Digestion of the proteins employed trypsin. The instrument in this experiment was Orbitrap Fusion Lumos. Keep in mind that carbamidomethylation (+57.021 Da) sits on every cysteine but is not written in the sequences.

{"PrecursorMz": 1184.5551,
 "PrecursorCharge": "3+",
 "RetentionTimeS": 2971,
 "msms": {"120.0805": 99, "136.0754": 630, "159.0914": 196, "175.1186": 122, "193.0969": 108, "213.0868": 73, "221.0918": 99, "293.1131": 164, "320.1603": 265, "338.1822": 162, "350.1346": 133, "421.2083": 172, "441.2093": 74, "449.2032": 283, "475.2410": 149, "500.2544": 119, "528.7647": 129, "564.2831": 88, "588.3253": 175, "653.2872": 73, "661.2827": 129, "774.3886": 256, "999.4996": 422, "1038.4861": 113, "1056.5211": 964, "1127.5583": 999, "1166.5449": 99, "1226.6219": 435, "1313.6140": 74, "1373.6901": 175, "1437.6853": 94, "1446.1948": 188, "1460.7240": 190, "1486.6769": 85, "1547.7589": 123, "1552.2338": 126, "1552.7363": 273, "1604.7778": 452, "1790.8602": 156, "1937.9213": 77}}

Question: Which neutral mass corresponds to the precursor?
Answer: The calculation (m/z − 1.00728) × 3 returns 3550.643 Da.

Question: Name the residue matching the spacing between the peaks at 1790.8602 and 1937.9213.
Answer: A residue mass of 147.0684, that of phenylalanine (F), matches the observed gap of 147.0611.

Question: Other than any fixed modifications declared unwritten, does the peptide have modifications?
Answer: No, none to report.

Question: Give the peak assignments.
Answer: 1127.5583 [y10], 1056.5211 [y9], 136.0754 [imm(Y)], 1604.7778 [y15], 1226.6219 [y11], 999.4996 [y8], 449.2032 [b4], 1552.7363 [y28^2 M+1], 320.1603 [b3], 774.3886 [y6], 159.0914 [imm(W)], 1460.7240 [y13], 1446.1948 [y26^2], 1373.6901 [y12], 588.3253 [y4], 421.2083 [a4], 293.1131 [internal YE], 338.1822 [y2], 1790.8602 [y16], 475.2410 [y3], 350.1346 [internal GYE], 528.7647 [y9^2], 661.2827 [b6], 1552.2338 [y28^2], 1547.7589 [y14], 175.1186 [y1], 500.2544 [y8^2], 193.0969 [internal GY-28], 120.0805 [imm(F)], 221.0918 [internal GY], 1437.6853 [y26-17^2], 564.2831 [y10^2], 1486.6769 [b14], 1937.9213 [y17], 441.2093 [internal PSQQ], 653.2872 [internal PDPSQQ], 213.0868 [internal PD]

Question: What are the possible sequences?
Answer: VGYEPDPSQQTNGIQFWGSSFVAGPQGELHYR, 99%

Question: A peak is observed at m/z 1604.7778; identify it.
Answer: The annotation at m/z 1604.7778 is y15, which stands for the last 15 residues (GSSFVAGPQGELHYR), charge 1+.

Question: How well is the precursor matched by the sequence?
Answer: The m/z calculates to 1184.5587, so the error is -3.0 ppm.